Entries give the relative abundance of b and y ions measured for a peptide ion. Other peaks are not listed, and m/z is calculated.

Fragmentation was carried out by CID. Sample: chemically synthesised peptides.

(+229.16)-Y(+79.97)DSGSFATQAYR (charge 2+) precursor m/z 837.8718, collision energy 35
• 338.18; 5% (y2)
• 409.22; 11% (y3)
• 473.20; 11% (b1)
• 537.28; 10% (y4)
• 588.23; 100% (b2)
• 638.33; 16% (y5)
• 675.26; 4% (b3)
• 709.36; 13% (y6)
• 732.28; 6% (b4)
• 819.31; 41% (b5)
• 856.43; 9% (y7)
• 943.46; 8% (y8)
• 966.38; 5% (b6)
• 1000.48; 11% (y9)
• 1037.42; 17% (b7)
• 1087.52; 95% (y10)
• 1138.47; 3% (b8)
• 1202.54; 9% (y11)
• 1266.52; 6% (b9)
• 1337.56; 8% (b10)
• 1500.62; 13% (b11)

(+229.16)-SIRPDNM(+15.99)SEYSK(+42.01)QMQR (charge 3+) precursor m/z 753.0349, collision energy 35
• 399.74; 12% (b5++)
• 638.31; 2% (b9++)
• 719.85; 2% (b10++)
• 732.38; 100% (y5)
• 819.41; 2% (y6)
• 912.51; 2% (b6)
• 982.48; 3% (y7)
• 1041.99; 2% (b15++)
• 1459.63; 1% (y11)

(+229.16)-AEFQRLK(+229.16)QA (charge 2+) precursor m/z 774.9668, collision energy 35
• 301.21; 10% (b1)
• 430.25; 19% (b2)
• 431.24; 5% (b5++)
• 486.81; 2% (y6++)
• 487.78; 1% (b6++)
• 560.35; 30% (y7++)
• 575.37; 14% (y3)
• 577.32; 6% (b3)
• 624.87; 7% (y8++)
• 666.41; 68% (b7++)
• 688.46; 27% (y4)
• 705.38; 8% (b4)
• 730.44; 100% (b8++)
• 844.56; 10% (y5)
• 861.48; 13% (b5)
• 972.62; 8% (y6)
• 974.56; 8% (b6)
• 1119.68; 20% (y7)
• 1248.73; 11% (y8)
• 1331.82; 3% (b7)

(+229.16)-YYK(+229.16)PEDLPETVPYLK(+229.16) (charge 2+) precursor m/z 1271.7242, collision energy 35
• 376.28; 6% (y1)
• 393.23; 2% (b1)
• 489.36; 8% (y2)
• 556.30; 4% (b2)
• 652.42; 3% (y3)
• 684.38; 3% (b7++)
• 732.91; 1% (b8++)
• 749.48; 100% (y4)
• 847.96; 4% (b10++)
• 848.54; 9% (y5)
• 897.49; 8% (b11++)
• 913.55; 47% (b3)
• 946.02; 1% (b12++)
• 949.59; 12% (y6)
• 994.08; 3% (y13++)
• 1027.55; 3% (b13++)
• 1075.61; 11% (y14++)
• 1078.63; 4% (y7)
• 1084.09; 1% (b14++)
• 1139.65; 9% (b5)
• 1175.69; 29% (y8)
• 1254.68; 71% (b6)
• 1288.77; 41% (y9)
• 1367.76; 25% (b7)
• 1403.80; 4% (y10)
• 1593.86; 6% (b9)
• 1629.89; 28% (y12)
• 1694.90; 6% (b10)
• 1793.97; 24% (b11)
• 1987.15; 2% (y13)

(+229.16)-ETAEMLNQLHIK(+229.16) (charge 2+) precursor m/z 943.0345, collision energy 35
• 359.21; 31% (b1)
• 376.28; 83% (y1)
• 460.26; 20% (b2)
• 489.36; 88% (y2)
• 491.31; 1% (y6++)
• 531.30; 24% (b3)
• 613.37; 1% (y8++)
• 626.42; 100% (y3)
• 660.34; 72% (b4)
• 677.89; 2% (y9++)
• 698.86; 24% (b10++)
• 713.41; 1% (y10++)
• 739.50; 36% (y4)
• 755.40; 14% (b11++)
• 763.93; 16% (y11++)
• 791.38; 63% (b5)
• 867.56; 22% (y5)
• 904.46; 59% (b6)
• 981.60; 49% (y6)
• 1018.51; 43% (b7)
• 1094.69; 28% (y7)
• 1146.57; 73% (b8)
• 1225.73; 43% (y8)
• 1259.65; 77% (b9)
• 1354.77; 20% (y9)
• 1396.71; 64% (b10)
• 1425.81; 13% (y10)
• 1509.79; 48% (b11)
• 1526.86; 20% (y11)